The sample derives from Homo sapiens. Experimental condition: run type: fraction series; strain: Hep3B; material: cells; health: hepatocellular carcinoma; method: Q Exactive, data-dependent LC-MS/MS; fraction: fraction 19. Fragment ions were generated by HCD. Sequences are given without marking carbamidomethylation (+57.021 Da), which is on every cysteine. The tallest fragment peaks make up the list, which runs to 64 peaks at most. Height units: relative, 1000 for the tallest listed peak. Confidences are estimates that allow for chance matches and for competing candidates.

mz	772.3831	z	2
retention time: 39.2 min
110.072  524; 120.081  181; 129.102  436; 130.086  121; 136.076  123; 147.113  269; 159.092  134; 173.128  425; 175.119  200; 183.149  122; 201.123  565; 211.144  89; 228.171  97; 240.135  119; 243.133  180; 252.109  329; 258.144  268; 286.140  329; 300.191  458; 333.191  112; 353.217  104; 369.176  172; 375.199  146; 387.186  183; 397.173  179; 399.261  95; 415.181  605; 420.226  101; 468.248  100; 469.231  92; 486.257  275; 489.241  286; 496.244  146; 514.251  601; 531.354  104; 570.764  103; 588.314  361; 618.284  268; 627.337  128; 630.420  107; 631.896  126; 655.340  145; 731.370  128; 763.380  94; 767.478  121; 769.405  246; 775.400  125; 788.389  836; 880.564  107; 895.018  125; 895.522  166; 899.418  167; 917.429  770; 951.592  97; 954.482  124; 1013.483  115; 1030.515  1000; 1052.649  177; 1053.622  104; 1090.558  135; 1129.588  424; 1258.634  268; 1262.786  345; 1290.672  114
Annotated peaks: 1030.52 = y9 | 788.39 = y7 | 917.43 = y8 | 415.18 = b4 | 514.25 = b5 | 129.10 = y1-H2O | 1129.59 = y10 | 286.14 = b3 | 489.24 = y4 | 486.26 = a5 | 147.11 = y1 | 1258.63 = y11 | 258.14 = a3 | 618.28 = y5 | 387.19 = a4 | 243.13 = internal IE | 397.17 = b4-H2O | 899.42 = y8-H2O | 375.20 = y3 | 496.24 = b5-H2O | 627.34 = b6 | 731.37 = y6 | 130.09 = y1-NH3 | 1013.48 = y9-NH3 | 763.38 = precursor-H2O++
Putative peptide: N[+0.9840]GIEVIEGLENNNK (99%)
PTMs: deamidation on N1
Formula: C64H106N18O26
Calculated mass: 1542.7526 Da
Matched intensity: 54%
Cleavages seen: 10 of 13
From protein: Protein phosphatase 1 regulatory subunit 7 (PPP1R7, Q15435)